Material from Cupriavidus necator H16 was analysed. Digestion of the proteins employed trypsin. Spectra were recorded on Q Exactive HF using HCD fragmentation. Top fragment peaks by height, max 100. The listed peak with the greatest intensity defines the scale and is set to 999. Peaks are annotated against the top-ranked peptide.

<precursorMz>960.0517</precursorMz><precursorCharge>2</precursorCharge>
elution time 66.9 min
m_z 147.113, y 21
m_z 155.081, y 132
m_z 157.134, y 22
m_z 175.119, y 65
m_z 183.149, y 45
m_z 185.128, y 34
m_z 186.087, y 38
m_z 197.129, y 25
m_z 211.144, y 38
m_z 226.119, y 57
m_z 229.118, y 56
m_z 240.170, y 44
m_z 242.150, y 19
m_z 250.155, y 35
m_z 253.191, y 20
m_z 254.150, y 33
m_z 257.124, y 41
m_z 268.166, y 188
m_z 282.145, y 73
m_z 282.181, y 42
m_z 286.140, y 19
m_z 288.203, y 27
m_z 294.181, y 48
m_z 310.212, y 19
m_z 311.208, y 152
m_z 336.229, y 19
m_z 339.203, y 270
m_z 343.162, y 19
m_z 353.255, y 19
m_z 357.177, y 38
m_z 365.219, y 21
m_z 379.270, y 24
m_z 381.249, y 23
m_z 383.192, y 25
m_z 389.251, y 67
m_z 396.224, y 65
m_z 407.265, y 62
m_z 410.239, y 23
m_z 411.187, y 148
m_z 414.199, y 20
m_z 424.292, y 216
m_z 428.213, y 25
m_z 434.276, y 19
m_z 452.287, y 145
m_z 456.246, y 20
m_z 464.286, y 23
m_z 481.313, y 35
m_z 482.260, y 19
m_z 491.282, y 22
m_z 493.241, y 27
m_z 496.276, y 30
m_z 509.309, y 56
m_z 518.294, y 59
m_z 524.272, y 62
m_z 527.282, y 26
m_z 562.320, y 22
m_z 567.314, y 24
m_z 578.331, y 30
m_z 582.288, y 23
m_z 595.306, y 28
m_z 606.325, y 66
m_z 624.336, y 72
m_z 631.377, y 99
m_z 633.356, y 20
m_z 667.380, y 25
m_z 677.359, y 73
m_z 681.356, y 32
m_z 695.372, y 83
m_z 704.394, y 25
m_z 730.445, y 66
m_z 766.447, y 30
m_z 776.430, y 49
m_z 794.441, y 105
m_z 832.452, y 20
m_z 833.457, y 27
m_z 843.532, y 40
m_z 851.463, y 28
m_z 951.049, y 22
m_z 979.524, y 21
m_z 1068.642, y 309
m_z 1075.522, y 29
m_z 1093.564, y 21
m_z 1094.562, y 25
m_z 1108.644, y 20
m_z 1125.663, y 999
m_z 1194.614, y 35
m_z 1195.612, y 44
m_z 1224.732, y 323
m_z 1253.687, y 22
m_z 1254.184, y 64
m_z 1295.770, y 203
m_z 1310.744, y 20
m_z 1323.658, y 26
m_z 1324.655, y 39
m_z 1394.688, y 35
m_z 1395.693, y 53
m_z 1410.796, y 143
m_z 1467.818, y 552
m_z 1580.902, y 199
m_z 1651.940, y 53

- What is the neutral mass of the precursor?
  A neutral mass of 1918.089 Da follows from (m/z − 1.00728) × 2.

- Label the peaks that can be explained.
  175.119 [y1 +R], 288.203 [y2 +L], 389.251 [y3 +T], 518.294 [y4 +E], 631.377 [y5 +L], 730.445 [y6 +V], 843.532 [y7 +L], 1068.642 [y9 +PQ], 1125.663 [y10 +G], 1224.732 [y11 +V], 1295.770 [y12 +A], 1410.796 [y13 +D], 1467.818 [y14 +G], 1580.902 [y15 +L], 1651.940 [y16 +A], 155.081 [b2 +GP], 268.166 [b3 +L], 339.203 [b4 +A], 452.287 [b5 +L], 509.309 [b6 +G], 624.336 [b7 +D], 695.372 [b8 +A], 794.441 [b9 +V], 851.463 [b10 +G], 1108.644 [y10-NH3], 250.155 [b3-H2O], 434.276 [b5-H2O], 606.325 [b7-H2O], 677.359 [b8-H2O], 776.430 [b9-H2O], 833.457 [b10-H2O], 240.170 [a3], 311.208 [a4], 424.292 [a5], 481.313 [a6], 667.380 [a8], 766.447 [a9], 951.049 [precursor-H2O^2+], 157.134 [internal LA-CO], 183.149 [internal PL-CO], 185.128 [internal LA], 211.144 [internal PL], 226.119 [internal PQ], 242.150 [internal QL], 254.150 [internal VGP], 282.181 [internal PLA], 286.140 [internal LGD], 343.162 [internal GDAV], 357.177 [internal ALGD], 396.224 [internal GPQL], 567.314 [internal PLALGD]

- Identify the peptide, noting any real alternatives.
  1. GPLALGDAVGPQLVLETLR	confident, 99%

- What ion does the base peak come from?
  m/z 1125.663 is due to y10, that is, the last 10 residues (GPQLVLETLR), charge 1+.

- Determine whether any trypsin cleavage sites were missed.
  It has none.

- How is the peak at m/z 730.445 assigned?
  The identity of the m/z 730.445 peak is y6: the last 6 residues (VLETLR), charge 1+.